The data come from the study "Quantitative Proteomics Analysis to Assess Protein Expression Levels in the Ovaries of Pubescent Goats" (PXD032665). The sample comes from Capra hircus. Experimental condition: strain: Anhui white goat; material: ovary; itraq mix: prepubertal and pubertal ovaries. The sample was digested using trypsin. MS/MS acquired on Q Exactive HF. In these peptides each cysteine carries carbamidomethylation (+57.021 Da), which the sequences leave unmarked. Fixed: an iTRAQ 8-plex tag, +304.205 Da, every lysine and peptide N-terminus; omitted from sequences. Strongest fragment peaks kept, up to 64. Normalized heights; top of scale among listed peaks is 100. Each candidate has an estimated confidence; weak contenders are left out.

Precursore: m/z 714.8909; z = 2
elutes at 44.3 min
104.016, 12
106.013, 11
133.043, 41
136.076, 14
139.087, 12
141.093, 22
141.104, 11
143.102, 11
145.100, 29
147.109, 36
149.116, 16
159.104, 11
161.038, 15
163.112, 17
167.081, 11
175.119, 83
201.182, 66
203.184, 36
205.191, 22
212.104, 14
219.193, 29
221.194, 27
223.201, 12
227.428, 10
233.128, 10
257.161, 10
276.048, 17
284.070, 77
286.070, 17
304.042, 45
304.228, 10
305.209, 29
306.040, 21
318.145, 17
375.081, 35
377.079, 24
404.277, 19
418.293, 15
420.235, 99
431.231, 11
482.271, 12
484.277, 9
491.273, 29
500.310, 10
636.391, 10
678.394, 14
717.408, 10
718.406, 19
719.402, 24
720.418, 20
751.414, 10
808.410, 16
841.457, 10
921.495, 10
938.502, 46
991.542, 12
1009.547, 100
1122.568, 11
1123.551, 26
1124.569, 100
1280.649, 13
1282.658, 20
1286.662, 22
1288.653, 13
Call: DAPYGLSFVR
Est. probability: 0.99
Calculated monoisotopic mass: 1427.7716 Da
Cleavages seen: 7 of 9
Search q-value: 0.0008
Precursor neutral mass: 1427.767 Da
Ions assigned: immonium Y 136.076 | y1 175.119 | y2-NH3 257.161 | cleaved tag 305.209 | int(PYG) 318.145 | b1 420.235 | b2 491.273 | y6 678.394 | b5 808.410 | y7 841.457 | b6 921.495 | y8 938.502 | y9-H2O 991.542 | y9 1009.547